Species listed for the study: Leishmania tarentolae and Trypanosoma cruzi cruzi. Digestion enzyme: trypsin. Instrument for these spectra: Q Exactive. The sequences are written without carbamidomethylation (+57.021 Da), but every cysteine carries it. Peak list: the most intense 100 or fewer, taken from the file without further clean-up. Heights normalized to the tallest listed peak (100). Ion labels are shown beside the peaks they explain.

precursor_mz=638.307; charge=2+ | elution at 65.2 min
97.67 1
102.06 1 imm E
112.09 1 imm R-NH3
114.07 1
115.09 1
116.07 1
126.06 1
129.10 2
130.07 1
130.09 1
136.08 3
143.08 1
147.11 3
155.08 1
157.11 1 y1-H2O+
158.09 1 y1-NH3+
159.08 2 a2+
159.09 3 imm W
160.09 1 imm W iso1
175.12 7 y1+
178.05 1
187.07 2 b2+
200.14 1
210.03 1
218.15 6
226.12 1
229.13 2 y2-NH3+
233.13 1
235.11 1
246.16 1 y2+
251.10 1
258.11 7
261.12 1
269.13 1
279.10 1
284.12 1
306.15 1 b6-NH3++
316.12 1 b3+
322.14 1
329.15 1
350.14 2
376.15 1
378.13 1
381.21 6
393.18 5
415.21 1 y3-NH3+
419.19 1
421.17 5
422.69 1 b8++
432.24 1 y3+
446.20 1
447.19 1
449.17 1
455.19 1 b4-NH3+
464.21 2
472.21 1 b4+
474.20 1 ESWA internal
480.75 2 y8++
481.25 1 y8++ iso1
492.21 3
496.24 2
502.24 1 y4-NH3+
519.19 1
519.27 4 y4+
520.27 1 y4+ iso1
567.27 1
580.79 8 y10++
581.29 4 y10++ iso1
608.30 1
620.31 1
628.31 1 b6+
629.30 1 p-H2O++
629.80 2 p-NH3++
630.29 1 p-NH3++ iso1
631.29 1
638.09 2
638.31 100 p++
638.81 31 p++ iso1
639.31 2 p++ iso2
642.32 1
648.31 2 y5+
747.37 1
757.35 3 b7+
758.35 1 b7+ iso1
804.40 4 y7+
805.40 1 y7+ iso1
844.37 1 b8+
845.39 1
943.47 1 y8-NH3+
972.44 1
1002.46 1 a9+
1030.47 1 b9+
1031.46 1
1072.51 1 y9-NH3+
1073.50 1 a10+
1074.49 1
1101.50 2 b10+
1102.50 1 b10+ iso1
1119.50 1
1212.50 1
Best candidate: DAERGVESWAR [very high, 99%]
Modifications: none | Bonds covered: 9 of 10 | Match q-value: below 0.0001 | From protein: Enoyl-CoA hydratase/isomerase domain-containing protein (LtaPh_3633800, A0A640KUU3) | Residues: 1056-1066 | Taxon: Leishmania tarentolae | Neutral mass: 1274.599 Da | Residues the ladder does not order: G5-V6